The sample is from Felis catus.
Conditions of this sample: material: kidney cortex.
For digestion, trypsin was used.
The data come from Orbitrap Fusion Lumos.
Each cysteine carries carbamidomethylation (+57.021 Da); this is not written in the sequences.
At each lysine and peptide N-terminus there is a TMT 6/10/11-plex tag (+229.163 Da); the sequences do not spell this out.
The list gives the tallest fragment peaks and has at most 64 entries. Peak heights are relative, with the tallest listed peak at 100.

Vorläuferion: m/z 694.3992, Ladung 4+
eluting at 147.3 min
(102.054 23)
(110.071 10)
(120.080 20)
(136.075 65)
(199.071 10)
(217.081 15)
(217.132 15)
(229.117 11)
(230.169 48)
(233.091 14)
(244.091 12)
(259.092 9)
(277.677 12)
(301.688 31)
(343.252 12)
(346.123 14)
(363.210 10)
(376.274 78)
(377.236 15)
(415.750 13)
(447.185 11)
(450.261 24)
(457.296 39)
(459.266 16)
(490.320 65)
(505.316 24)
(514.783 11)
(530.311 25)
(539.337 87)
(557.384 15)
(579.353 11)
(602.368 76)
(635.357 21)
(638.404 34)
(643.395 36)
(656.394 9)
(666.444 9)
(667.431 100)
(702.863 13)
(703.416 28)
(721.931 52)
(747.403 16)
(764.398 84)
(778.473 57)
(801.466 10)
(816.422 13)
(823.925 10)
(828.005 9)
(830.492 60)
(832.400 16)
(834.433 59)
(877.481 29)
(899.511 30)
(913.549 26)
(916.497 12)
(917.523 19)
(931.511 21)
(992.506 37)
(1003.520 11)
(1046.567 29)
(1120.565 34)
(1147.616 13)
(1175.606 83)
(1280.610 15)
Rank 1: LYEEIDQVLGKDPITPEK
Probability correct: 99%
Lower-ranked matches: none
Theoretical neutral mass: 2773.5722 Da | Mass error: -1.6 ppm | Intensity explained: 44% | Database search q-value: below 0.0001 | Protein's organism: Felis catus | Observed mass: 2773.568 Da
Explained peaks:
102.054: imm(E)
136.075: imm(Y)
230.169: intact tag
301.688: y3^2
343.252: b1
376.274: y1
505.316: y2
530.311: GKD internal
602.368: y3
635.357: b3
643.395: LGKD internal
703.416: y4
721.931: y9^2
764.398: b4
778.473: y10^2
828.005: y11^2
877.481: b5
913.549: y6
931.511: b12^2
992.506: b6
1120.565: b7